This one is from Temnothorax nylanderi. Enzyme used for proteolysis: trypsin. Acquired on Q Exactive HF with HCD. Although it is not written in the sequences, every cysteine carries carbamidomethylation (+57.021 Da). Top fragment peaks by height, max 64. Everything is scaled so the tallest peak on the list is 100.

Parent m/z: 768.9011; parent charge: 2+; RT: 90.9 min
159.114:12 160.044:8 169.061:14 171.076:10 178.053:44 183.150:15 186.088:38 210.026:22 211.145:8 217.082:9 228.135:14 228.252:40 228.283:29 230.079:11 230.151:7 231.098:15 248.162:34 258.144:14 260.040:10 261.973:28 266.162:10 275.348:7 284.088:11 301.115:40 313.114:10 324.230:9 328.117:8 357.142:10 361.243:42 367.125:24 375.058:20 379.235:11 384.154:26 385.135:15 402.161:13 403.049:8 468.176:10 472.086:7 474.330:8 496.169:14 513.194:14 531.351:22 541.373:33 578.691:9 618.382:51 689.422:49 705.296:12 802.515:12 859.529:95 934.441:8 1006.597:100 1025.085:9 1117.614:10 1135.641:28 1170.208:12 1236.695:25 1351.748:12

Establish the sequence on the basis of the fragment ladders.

The uncharged mass of the precursor at m/z 768.9011 (2+) is 1535.788 Da.

Start at 19.018 (water plus a proton) and follow the y series from the C-terminus:
y2 248.162: +229.144 = perhaps K + T (order unknown)
y3 361.243: +113.081 = L/I
y4 474.330: +113.087 = L/I
y5 531.351: +57.021 = G
y6 618.382: +87.031 = S
y7 689.422: +71.040 = A
y8 802.515: +113.093 = L/I
y9 859.529: +57.014 = G
y10 1006.597: +147.068 = F
y11 1135.641: +129.044 = E
y12 1236.695: +101.054 = T
Gap from the last y ion to MH+: 300.10 = a gap, not read here

b-ion series, N-terminus onward, starting at 1.007 (a proton):
b2 186.088: +185.081 = perhaps A + N, or G + Q (order unknown)
b3 301.115: +115.027 = D
b4 402.161: +101.046 = T

From these steps alone: <gap 185.081>DTEFGLASGLL<gap 229.144>. Mass does not tell L from I, so L stands for either.

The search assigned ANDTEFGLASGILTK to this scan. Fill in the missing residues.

- AN: calculated 185.080, observed 185.081
- TK: calculated 229.143, observed 229.144
Its calculated mass is 1535.783 Da, and the precursor gives 1535.788.

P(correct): 99%
Annotated peaks: 248.162 = y2, 361.243 = y3, 474.330 = y4, 531.351 = y5, 618.382 = y6, 689.422 = y7, 802.515 = y8, 859.529 = y9, 1006.597 = y10, 1135.641 = y11, 1236.695 = y12, 186.088 = b2, 301.115 = b3, 402.161 = b4, 230.151 = y2-H2O, 169.061 = b2-NH3, 284.088 = b3-NH3, 384.154 = b4-H2O, 385.135 = b4-NH3, 513.194 = b5-H2O, 217.082 = DT internal, 230.079 = ND internal, 231.098 = TE internal, 258.144 = SGI internal